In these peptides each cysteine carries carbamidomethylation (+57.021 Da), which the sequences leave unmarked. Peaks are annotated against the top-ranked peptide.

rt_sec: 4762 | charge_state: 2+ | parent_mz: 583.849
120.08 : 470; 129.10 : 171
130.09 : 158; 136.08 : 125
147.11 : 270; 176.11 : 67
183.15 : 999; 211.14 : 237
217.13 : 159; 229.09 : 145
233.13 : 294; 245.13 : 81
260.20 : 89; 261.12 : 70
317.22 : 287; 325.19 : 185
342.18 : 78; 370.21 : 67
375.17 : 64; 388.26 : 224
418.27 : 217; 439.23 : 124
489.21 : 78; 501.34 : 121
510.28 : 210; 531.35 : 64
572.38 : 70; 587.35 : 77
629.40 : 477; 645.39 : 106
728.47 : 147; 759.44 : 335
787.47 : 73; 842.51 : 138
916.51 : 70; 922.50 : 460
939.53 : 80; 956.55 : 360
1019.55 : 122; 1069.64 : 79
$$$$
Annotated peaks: y1 +K at 147.11, y2 +L at 260.20, y3 +G at 317.22, y4 +A at 388.26, y5 +L at 501.34, y6 +A at 572.38, y7 +G at 629.40, y8 +V at 728.47, y9 +N at 842.51, y10 +N at 956.55, y11 +I at 1069.64, b2 +PI at 211.14, b3 +N at 325.19, b4 +N at 439.23, y1-18 at 129.10, y1-17 at 130.09, y10-17 at 939.53, a2 at 183.15, int NN at 229.09, int INN at 342.18
Peptide matches:
1. PINNVGALAGLK 0.99
Modifications: none
Formula: C52H91N15O15
Calculated monoisotopic mass: 1165.6819 Da
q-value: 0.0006
Protein match: Autotransporter beta-domain protein (HMPREF0397_1283, D5RDJ8)
Protein's organism: Fusobacterium nucleatum
Precursor neutral mass: 1165.683 Da

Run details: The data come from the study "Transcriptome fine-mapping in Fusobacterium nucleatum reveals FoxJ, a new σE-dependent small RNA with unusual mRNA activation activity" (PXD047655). The analysed material came from Fusobacterium nucleatum subsp. nucleatum ATCC 23726. Sample conditions: strain: ATCC 23726; material: cells; genome: NZ_CP028109.1. Proteolysis: trypsin. Mass spectrometer: Orbitrap Fusion. Fragmentation method: HCD.